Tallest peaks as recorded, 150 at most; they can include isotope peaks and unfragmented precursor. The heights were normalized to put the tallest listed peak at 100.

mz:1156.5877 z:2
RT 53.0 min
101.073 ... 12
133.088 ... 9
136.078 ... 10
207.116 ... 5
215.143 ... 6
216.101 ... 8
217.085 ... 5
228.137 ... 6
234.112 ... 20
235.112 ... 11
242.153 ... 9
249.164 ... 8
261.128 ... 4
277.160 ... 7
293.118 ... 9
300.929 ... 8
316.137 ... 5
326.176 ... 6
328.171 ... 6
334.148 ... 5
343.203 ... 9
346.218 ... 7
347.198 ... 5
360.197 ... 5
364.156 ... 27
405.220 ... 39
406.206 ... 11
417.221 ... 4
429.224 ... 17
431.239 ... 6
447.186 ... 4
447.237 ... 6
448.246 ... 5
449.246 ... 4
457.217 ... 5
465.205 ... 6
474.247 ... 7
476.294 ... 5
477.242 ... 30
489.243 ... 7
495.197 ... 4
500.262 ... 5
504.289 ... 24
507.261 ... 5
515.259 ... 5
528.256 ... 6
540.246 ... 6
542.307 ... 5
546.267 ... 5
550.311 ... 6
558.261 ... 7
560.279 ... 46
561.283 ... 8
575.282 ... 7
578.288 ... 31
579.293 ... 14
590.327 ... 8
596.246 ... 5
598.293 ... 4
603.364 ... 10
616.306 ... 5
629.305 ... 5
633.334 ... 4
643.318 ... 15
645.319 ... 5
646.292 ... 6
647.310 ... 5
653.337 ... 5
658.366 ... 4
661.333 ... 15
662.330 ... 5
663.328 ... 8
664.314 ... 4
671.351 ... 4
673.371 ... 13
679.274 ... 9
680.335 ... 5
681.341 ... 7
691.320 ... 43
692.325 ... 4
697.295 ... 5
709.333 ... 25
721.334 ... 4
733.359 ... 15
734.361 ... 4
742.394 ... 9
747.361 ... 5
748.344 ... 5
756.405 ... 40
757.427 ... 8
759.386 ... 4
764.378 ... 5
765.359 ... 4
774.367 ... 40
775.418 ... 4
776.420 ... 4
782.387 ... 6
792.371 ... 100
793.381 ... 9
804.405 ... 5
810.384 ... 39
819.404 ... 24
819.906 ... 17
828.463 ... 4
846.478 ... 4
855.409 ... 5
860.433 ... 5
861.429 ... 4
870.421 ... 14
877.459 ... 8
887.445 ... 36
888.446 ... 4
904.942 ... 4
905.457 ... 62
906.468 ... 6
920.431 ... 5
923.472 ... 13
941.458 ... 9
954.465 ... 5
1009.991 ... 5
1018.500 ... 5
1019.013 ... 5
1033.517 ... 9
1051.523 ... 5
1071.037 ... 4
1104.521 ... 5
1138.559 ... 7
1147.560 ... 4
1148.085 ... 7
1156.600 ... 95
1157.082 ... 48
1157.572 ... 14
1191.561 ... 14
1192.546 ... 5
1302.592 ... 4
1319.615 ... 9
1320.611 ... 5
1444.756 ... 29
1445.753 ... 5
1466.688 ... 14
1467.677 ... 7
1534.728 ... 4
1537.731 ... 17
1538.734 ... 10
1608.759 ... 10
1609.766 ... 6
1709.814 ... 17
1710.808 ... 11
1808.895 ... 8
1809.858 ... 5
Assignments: y3 = 346.218 | y5 = 575.282 | y7 = 733.359 | y8 = 870.421 | y9 = 941.458 | y10 = 1104.521 | y11 = 1191.561 | y12 = 1319.615 | y13 = 1466.688 | y14 = 1537.731 | y15 = 1608.759 | y16 = 1709.814 | y16++ = 855.409 | y17 = 1808.895 | y17++ = 904.942 | y19++ = 1018.500 | b2 = 277.160 | b3 = 405.220 | b4 = 504.289 | b5 = 603.364 | b8 = 846.478 | y5-NH3 = 558.261 | y12-NH3 = 1302.592 | y19-NH3++ = 1009.991 | b16-H2O++ = 860.433 | a2 = 249.164 | a4 = 476.294 | internal VTAA = 343.203 | imm. Q = 101.073 | imm. Y = 136.078 | y7 iso1 = 734.361 | y12 iso1 = 1320.611 | y14 iso1 = 1538.734 | y15 iso1 = 1609.766 | y16 iso1 = 1710.808
Candidate: YLQVVTAAFQSYAHGTNDAQK
Conf.: very high, 99%
Mods: none; Molecular formula: C103H154N28O33; Calculated monoisotopic mass: 2311.1233 Da; Intensity explained: 20%; Bond coverage: 15 of 20; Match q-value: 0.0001; Protein match: Inorganic phosphate transporter (pitB, A0A1D2KYN1); Organism: Brochothrix thermosphacta; Order not fixed by the main ion series: Y1-L2, G15-T16, N17-D18, A19-K21

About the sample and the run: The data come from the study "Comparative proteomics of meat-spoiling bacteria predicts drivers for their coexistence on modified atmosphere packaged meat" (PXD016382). Conditions of this sample: material: bacterial cells; medium: meat simulation medium; time: exponential growth phase. The sample was digested using trypsin. Fragment spectra were generated by HCD and measured on Q Exactive HF-X.